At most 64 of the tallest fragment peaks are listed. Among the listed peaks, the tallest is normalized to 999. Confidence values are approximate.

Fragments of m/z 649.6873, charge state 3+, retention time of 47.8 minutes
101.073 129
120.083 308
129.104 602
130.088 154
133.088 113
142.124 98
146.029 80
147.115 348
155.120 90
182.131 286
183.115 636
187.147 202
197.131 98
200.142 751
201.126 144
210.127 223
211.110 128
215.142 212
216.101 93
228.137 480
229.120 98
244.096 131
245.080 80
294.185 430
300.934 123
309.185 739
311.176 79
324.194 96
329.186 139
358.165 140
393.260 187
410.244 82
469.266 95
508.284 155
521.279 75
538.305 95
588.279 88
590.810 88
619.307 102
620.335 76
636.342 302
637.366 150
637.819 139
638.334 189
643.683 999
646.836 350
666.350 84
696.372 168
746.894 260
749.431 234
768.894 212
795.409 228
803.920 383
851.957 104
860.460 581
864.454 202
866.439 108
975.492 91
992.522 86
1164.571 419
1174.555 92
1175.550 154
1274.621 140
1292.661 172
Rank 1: QVLNTVKGDQDIQDVFK [confident]
Share of listed intensity explained: 73% | Bonds covered: 14 of 16 | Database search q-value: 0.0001 | From protein: Adenylate kinase (adk, A0AAW9JXV1) | Residues whose order the peaks leave open: Q1-V2, G8-D9
Interpreted peaks: 643.683 = precursor-H2O+++; 200.142 = a(2); 183.115 = internal TV-H2O; 129.104 = y(1)-H2O; 860.460 = y(15)++; 228.137 = b(2); 294.185 = y(2); 1164.571 = y(10); 803.920 = y(14)++; 646.836 = y(11)++; 147.115 = y(1); 120.083 = immonium F; 636.342 = y(5); 746.894 = y(13)++; 749.431 = y(6); 795.409 = y(14)-NH3++; 210.127 = b(2)-H2O; 768.894 = b(14)-H2O++; 864.454 = y(7); 1292.661 = y(11); 696.372 = y(12)++; 508.284 = y(4); 130.088 = y(1)-NH3; 201.126 = internal TV; 329.186 = internal LNT; 244.096 = internal DQ; 101.073 = a(1); 211.110 = b(2)-NH3; 851.957 = y(15)-NH3++; 229.120 = internal DI; 197.131 = y(3)++; 324.194 = b(3)-NH3; 538.305 = b(5)-H2O; 469.266 = b(9)-H2O++; 216.101 = internal NT; 975.492 = y(8)-NH3; 590.810 = b(11)-H2O++; 992.522 = y(8); 311.176 = internal LNT-H2O

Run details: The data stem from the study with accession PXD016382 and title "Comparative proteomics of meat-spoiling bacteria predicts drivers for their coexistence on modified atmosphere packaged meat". Digested with trypsin. The peptide ions were fragmented by HCD; the mass spectrometer was Q Exactive HF-X.